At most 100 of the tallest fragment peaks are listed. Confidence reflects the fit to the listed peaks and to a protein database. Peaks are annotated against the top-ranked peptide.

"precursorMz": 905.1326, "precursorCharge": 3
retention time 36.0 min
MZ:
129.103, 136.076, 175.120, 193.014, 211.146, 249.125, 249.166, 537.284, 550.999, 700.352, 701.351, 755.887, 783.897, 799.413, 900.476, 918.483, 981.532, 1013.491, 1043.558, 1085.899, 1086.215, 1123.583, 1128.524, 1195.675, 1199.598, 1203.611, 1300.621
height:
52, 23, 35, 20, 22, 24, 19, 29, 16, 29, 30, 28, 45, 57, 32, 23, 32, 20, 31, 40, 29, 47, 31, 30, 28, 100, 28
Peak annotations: 175.120 = y1+ +R, 537.284 = y4+ +TFN, 700.352 = y5+ +Y, 799.413 = y6+ +V, 1013.491 = y8+ +DV, 1128.524 = y9+ +D, 1300.621 = y11+ +TA, 755.887 = y13++ +PL, 1203.611 = b11+, 900.476 = b8-NH3+, 211.146 = int PL, 249.125 = int TF, 136.076 = Y immonium
Top candidate: LRQGITFTNGDPLTADDVVYTFNR
Est. probability: 0.90
Elemental formula: C120H185N33O39; Theoretical neutral mass: 2712.3507 Da; Share of listed intensity explained: 51%; Backbone bonds with an ion: 8 of 23; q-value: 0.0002; Protein: Periplasmic oligopeptide-binding protein (DEACI_1014, A0A8S0WWL1); Residues: 120-143; Order taken from the database: L1-D11, P12-L13, T14-A15, D17-V18, T21-N23

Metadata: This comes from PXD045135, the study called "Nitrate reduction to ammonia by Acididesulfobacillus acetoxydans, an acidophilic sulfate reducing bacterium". The analysed material came from Acididesulfobacillus acetoxydans. Acididesulfobacillus acetoxydans, an acidophilic sulfate reducer, was grown with nitrate or sulfate as electron acceptor to find enzymes of dissimilatory nitrate reduction to ammonium. Comparative proteomics of four biological replicates per condition was performed. The sample: strain: DSM 29876; material: cells; medium: anoxic basal medium with glycerol and yeast extract; time: mid-exponential phase; treatment: nitrate as electron acceptor (20 mM nitrate). The digesting enzyme was trypsin. Instrument: Orbitrap Exploris 480; fragmentation: HCD.